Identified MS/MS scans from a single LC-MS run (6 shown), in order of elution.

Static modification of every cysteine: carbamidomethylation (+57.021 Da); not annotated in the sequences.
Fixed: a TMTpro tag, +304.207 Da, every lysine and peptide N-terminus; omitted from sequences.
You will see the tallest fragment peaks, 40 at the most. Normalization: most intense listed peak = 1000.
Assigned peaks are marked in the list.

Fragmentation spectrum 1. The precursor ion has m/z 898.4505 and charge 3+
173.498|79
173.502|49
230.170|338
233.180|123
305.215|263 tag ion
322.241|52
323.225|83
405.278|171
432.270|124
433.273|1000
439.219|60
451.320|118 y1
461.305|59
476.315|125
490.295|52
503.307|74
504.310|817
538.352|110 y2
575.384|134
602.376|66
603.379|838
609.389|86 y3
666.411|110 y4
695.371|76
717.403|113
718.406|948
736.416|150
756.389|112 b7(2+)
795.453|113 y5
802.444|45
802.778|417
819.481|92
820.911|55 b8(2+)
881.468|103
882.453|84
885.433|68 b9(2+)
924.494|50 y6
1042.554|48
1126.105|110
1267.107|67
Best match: KEEEEEEEEEEGASK 0.90
Order not shown by the fragments: K1-E7

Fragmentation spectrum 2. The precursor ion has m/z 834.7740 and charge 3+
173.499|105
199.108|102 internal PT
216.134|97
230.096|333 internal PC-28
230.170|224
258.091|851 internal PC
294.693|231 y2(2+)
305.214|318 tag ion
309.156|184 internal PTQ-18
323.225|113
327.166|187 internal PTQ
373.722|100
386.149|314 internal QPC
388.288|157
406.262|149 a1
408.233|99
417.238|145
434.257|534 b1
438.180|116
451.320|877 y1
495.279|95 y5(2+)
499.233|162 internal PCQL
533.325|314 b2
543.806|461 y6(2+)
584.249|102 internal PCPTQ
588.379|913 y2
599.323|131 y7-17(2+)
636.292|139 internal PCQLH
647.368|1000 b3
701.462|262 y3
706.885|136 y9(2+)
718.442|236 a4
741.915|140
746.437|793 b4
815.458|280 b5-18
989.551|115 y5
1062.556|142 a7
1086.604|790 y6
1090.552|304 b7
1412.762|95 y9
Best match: EVNVSPCPTQPCQLHK 0.99
Order not shown by the fragments: S5-C7, P8-Q10, C12-Q13

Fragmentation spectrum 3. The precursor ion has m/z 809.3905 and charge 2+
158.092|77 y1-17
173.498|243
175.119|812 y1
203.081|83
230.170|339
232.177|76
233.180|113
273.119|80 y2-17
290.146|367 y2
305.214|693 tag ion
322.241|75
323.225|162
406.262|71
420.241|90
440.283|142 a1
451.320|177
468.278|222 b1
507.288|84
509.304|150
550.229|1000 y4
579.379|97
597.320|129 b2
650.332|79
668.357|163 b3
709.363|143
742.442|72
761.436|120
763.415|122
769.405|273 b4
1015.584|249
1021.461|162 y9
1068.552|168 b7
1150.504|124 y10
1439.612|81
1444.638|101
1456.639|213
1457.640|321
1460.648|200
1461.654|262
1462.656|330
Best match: YEATIADMEDR 0.99
Order not shown by the fragments: I5-D7, M8-E9
Probable second peptide in the scan: DTELIYGAK, 2+, precursor 809.47. Ions: y1 (451.320), y3 (579.379), b3 (650.332), y4 (742.442), b4 (763.415)

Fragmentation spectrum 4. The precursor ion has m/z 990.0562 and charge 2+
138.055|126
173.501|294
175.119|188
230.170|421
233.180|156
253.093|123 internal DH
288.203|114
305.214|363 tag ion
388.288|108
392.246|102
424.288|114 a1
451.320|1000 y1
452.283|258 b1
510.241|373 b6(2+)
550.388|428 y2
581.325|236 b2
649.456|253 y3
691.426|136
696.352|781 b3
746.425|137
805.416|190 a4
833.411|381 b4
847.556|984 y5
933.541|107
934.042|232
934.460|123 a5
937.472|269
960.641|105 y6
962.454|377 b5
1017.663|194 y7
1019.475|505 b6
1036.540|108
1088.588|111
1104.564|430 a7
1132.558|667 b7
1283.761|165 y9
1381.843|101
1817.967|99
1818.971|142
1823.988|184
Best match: FEDHEGLPTVVK 0.99
Order not shown by the fragments: P8-T9

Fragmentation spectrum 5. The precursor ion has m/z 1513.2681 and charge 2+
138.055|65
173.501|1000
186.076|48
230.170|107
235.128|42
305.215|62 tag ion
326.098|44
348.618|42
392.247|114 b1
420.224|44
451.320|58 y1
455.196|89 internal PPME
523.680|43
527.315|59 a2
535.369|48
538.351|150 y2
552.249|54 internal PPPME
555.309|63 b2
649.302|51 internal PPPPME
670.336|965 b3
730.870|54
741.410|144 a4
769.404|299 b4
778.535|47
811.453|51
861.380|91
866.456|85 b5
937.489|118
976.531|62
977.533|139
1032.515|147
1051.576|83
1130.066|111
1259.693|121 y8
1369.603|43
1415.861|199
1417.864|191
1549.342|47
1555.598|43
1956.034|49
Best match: SYDVPPPPMEPDHPFYSNISK 0.90
Order not shown by the fragments: P6-H13, P14-I19

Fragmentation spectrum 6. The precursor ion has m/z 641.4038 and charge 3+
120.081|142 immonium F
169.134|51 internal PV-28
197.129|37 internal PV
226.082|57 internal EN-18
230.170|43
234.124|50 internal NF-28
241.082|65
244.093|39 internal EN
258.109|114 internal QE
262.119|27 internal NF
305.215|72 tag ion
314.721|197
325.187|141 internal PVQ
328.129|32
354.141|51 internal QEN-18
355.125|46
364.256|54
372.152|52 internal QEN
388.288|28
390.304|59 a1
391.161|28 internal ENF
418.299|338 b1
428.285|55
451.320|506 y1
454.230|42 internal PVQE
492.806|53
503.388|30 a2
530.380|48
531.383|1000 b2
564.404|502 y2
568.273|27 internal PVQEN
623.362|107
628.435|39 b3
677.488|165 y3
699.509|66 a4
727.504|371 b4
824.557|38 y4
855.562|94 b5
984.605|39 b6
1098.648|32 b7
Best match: LLPVQENFLLK 0.99
Order not shown by the fragments: none

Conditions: The biological source of the sample is Rattus norvegicus. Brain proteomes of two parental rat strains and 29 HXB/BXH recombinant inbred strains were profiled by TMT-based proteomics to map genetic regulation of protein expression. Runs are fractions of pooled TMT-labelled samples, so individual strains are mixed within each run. The peptides come from proteins digested with trypsin. Spectra from Orbitrap Fusion, fragmentation method HCD.